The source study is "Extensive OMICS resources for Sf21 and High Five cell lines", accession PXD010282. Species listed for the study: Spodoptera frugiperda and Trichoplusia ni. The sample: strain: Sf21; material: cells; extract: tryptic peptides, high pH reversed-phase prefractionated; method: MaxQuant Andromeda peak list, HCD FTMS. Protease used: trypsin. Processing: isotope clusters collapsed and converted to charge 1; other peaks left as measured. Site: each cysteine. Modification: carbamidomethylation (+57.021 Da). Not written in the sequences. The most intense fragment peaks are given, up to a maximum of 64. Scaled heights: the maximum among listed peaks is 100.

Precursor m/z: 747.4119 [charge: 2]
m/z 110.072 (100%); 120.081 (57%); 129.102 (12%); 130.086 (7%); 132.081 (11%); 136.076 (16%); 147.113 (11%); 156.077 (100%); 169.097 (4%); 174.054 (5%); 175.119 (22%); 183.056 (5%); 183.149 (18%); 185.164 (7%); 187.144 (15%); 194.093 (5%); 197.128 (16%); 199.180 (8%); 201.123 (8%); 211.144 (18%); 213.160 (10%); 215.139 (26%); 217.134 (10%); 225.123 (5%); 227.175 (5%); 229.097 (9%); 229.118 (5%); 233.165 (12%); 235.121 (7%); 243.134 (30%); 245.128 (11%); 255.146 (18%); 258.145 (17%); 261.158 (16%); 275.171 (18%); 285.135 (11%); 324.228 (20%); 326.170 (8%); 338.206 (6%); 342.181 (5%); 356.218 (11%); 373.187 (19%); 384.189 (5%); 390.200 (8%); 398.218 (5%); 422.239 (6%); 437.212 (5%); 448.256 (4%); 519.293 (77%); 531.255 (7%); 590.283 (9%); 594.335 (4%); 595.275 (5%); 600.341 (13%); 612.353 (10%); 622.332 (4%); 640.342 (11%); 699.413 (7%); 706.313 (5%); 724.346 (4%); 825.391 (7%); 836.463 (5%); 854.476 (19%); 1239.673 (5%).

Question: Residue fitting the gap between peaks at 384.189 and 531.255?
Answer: Subtraction gives 147.066, which matches the residue mass of phenylalanine (F) (147.068).

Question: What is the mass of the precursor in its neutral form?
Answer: Neutral mass = 2 × (m/z − 1.00728) = 1492.809 Da.

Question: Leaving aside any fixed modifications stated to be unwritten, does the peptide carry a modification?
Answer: The answer is no.

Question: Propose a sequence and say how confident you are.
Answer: ELLFHPLLFEVH
Confidence: very strong

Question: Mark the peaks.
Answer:
- 110.072: imm(H)
- 120.081: imm(F)
- 156.077: y1+
- 183.149: int(PL-CO)
- 199.180: int(LL-CO)
- 201.123: int(EV-CO)
- 211.144: int(PL)
- 215.139: a2+
- 225.123: b2-H2O+
- 227.175: int(LL)
- 229.118: int(EV)
- 233.165: int(LF-CO)
- 235.121: int(HP)
- 243.134: b2+
- 255.146: y2+
- 261.158: int(LF)
- 285.135: int(FH)
- 324.228: int(PLL)
- 338.206: b3-H2O+
- 356.218: b3+
- 384.189: y3+
- 390.200: int(LFE)
- 398.218: int(LFH)
- 531.255: y4+
- 600.341: int(PLLFE)
- 612.353: a5+
- 622.332: b5-H2O+
- 640.342: b5+
- 836.463: y7-H2O+
- 854.476: y7+
- 1239.673: b10+

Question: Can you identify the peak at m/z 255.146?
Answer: The peak at m/z 255.146 belongs to y2+, i.e. the last 2 residues (VH), charge 1+.

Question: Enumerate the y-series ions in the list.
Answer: y1, y2, y3, y4 and y7.

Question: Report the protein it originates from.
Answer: Nuclear receptor-binding protein homolog (LOC118282019, A0A9R0DKT2, Spodoptera frugiperda), residues 293 to 304 (other genes whose proteins hold it: 2).

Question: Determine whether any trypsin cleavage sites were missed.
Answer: The peptide contains none.